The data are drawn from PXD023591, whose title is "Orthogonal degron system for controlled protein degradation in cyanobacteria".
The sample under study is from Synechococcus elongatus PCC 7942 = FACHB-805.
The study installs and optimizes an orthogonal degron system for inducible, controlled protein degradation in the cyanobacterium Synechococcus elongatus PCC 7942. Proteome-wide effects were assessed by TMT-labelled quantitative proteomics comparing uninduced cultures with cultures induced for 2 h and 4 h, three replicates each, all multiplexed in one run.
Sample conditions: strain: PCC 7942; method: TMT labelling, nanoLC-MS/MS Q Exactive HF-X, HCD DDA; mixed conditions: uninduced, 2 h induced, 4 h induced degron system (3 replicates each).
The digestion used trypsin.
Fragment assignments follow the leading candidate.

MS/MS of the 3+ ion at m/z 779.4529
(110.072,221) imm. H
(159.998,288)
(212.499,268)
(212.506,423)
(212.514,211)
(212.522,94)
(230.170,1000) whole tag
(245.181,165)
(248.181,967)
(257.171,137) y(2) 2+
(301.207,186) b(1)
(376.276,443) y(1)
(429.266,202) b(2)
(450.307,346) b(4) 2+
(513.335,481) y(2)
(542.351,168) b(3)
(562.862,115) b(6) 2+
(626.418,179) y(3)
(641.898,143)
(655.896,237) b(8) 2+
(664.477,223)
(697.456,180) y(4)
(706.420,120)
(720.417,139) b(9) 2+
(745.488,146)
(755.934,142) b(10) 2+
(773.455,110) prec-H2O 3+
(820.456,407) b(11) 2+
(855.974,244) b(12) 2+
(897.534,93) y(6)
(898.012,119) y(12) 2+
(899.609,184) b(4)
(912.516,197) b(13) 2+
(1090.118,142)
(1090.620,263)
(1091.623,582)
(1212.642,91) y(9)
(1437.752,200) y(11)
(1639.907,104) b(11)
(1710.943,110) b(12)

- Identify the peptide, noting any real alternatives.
  (+229.16)-AQIK(+229.16)PQGEEAEAIHK(+229.16)
Chance of being right: 99%

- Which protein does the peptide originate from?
  Protein GrpE (grpE, Q59984), residues 109 to 123 (shared; other genes: 1).

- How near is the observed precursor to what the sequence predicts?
  Against the calculated m/z of 779.4562, the error is -4.3 ppm.

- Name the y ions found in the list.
  y1, y2, y3, y4, y6, y9, y11 and y12.

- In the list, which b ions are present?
  b1, b2, b3, b4, b6, b8, b9, b10, b11, b12 and b13.